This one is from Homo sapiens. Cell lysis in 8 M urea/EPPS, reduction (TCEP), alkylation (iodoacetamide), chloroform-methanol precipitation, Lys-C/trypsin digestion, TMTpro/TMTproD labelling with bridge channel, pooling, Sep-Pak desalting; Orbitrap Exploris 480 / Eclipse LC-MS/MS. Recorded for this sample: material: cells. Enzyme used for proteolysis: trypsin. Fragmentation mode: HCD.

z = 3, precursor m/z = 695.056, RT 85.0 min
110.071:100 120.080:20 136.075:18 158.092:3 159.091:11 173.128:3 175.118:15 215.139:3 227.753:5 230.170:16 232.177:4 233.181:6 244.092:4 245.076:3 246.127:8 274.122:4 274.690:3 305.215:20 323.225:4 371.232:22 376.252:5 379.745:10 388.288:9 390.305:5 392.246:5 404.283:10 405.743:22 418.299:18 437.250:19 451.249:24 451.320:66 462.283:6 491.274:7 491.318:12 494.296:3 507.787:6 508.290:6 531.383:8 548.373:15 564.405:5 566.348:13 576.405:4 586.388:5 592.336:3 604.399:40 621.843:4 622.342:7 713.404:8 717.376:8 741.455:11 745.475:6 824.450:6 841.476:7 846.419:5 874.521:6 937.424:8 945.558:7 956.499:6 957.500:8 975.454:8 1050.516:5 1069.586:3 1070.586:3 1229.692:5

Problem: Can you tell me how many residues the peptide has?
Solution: Residues: 12.

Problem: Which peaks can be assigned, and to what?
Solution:
  451.320 y1 +K[+304.2071]
  566.348 y2 +D
  841.476 y4 +QF
  956.499 y5 +D
  1069.586 y6 +L
  404.283 b1 +[+304.2071]-V
  491.318 b2 +S
  604.399 b3 +L
  741.455 b4 +H
  371.232 b4++
  451.249 b5++ +C[+57.0215]
  507.787 b6++ +L
  621.843 b8++ +LD
  824.450 y4-NH3
  586.388 b3-H2O
  576.405 a3
  244.092 int. DQ
  246.127 int. C[+57.0215]L-CO
  274.122 int. C[+57.0215]L
  110.071 imm H
  120.080 imm F
  305.215 tag ion
  508.290 b6++ M+1
  1070.586 y6 M+1

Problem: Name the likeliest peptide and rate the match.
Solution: [+304.2071]-VSLHC[+57.0215]LLDQFDK[+304.2071]
Posterior probability: 0.99

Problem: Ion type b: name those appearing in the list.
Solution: b1, b2, b3, b4, b5, b6 and b8.

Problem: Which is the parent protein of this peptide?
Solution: Protein DENND6A (DENND6A, Q8IWF6), residues 126 to 137.

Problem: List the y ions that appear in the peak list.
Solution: y1, y2, y4, y5 and y6.

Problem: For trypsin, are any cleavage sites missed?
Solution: None.